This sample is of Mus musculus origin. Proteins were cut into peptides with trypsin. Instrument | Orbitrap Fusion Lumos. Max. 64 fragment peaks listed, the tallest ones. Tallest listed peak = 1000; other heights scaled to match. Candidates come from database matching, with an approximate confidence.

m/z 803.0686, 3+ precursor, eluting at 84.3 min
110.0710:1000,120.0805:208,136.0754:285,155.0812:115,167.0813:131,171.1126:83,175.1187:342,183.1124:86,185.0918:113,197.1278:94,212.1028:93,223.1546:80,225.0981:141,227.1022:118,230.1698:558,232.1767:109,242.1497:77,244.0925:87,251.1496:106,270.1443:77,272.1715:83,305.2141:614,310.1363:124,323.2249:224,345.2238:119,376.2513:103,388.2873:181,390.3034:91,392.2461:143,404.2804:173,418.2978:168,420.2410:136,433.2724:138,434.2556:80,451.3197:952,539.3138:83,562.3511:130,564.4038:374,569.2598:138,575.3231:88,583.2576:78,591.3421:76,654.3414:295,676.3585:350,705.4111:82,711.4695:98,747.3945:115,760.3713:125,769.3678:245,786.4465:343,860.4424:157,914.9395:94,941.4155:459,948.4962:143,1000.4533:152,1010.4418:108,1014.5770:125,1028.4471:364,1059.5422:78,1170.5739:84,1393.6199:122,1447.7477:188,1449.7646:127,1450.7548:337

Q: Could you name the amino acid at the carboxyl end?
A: Lysine (K)

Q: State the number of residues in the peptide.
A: 16 residues long.

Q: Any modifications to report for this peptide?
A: Yes. Modification(s): a TMTpro tag on the N-terminus, deamidation on N4 and a TMTpro tag on K16.

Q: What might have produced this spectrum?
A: [TMTpro]-SFDN[Deamidated]GDSHLDSSEFLK[TMTpro]
Confidence in the match: almost certain

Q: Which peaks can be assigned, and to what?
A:
110.07	imm H
120.08	imm F
305.21	whole tag
392.25	b(1)
451.32	y(1)
539.31	b(2)
564.40	y(2)
583.26	b(8)++
654.34	b(3)
711.47	y(3)
769.37	b(4)
941.42	b(6)
1000.45	a(7)
1010.44	b(7)-H2O
1014.58	y(6)
1028.45	b(7)
1393.62	b(10)
1449.76	y(10)-NH3